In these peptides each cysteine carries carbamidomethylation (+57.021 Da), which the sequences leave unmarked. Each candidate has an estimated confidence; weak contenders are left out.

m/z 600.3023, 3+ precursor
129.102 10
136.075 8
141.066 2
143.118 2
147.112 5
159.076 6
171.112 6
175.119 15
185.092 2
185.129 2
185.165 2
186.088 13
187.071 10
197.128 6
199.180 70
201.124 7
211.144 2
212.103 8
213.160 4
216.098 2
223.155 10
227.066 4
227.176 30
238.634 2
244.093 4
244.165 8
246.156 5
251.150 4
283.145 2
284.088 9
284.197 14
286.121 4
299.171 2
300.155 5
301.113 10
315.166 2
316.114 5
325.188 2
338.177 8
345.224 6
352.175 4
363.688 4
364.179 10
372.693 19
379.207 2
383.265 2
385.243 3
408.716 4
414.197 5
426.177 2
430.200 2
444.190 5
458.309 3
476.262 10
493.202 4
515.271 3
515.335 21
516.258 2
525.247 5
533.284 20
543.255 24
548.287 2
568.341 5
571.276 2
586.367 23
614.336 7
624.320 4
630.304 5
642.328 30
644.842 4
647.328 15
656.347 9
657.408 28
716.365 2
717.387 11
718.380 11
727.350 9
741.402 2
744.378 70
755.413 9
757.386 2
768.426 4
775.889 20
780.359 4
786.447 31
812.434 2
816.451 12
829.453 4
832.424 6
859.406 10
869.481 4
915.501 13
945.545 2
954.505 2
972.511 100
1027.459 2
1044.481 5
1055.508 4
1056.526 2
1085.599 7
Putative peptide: VPMGSAVIGQDPNGPGFR (prob. 99%)
Chemical formula: C78H123N23O24S
Error: +1.0 ppm
Bonds covered: 12 of 17
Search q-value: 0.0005
Source protein: 3-ketoacyl-CoA thiolase (Thiolase I, acetyl-CoA transferase) (fadA, Q0RG14)
Residues: 124-141
Labelled peaks: 175.119 y1 | 197.128 b2 | 212.103 int(GPG) | 216.098 int(GSA) | 238.634 y4 2+ | 284.197 int(AVI) | 286.121 int(PMG) | 299.171 int(IGQ) | 301.113 int(GQD) | 315.166 int(GSAV) | 364.179 y7-NH3 2+ | 372.693 y7 2+ | 379.207 y3 | 414.197 int(IGQD) | 444.190 int(PMGSA) | 476.262 y4 | 516.258 y5-NH3 | 525.247 b6-H2O | 533.284 y5 | 543.255 b6 | 614.336 a7 | 624.320 b7-H2O | 630.304 y6-NH3 | 642.328 b7 | 647.328 y6 | 727.350 y7-NH3 | 744.378 y7 | 755.413 b8 | 812.434 b9 | 859.406 y8 | 1027.459 y10-NH3 | 1044.481 y10 | 1055.508 b11

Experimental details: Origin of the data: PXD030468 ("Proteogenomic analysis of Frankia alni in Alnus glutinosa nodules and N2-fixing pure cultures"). The analysed material came from Frankia alni. The sample: strain: ACN14a. Proteins were proteolysed with trypsin. The experiment used Q Exactive HF as its mass spectrometer.